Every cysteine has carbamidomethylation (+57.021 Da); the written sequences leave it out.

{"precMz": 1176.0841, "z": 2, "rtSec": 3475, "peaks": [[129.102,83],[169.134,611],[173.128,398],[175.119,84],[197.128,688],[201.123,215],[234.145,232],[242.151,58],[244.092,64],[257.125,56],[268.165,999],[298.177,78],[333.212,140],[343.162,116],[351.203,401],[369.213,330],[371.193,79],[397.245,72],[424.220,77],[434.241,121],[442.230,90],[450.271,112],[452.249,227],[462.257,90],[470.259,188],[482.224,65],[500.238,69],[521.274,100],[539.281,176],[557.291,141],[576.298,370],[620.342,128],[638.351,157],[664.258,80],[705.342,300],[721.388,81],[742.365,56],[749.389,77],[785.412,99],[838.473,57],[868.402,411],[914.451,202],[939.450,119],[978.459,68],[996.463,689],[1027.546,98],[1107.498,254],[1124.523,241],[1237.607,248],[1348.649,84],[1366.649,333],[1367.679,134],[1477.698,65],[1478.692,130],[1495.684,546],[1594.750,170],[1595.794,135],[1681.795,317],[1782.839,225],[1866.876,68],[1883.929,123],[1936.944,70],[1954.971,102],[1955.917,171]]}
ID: TVPVATTSVEELQGAYENEVSK (99%)
Matched intensity: 74%
Organism: Homo sapiens
Observed mass: 2350.154 Da
Ion assignments:
mz,ion
129.102,y1-18
169.134,VP-28 internal
173.128,a2
197.128,VP internal
201.123,b2
234.145,y2
242.151,LQ internal
244.092,EN internal
257.125,QGA internal
268.165,PVA internal
298.177,b3
333.212,y3
343.162,NEV internal
369.213,PVAT internal
371.193,ELQ internal
397.245,b4
450.271,b5-18
462.257,y4
470.259,PVATT internal
500.238,EELQ internal
557.291,PVATTS internal
576.298,y5
705.342,y6
838.473,b9-18
868.402,y7
939.450,y8
978.459,y9-18
996.463,y9
1107.498,y10-17
1124.523,y10
1237.607,y11
1348.649,y12-18
1366.649,y12
1495.684,y13
1594.750,y14
1681.795,y15
1782.839,y16
1866.876,y17-17

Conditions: Sampled organism(s): Homo sapiens. Experimental condition: clinical group: histologically normal; time: adult; material: monocytes; extract: basic reversed-phase peptide fractionation; method: basic reversed-phase fractionation, LTQ Orbitrap Elite; fraction: 16. Fragmentation technique: HCD.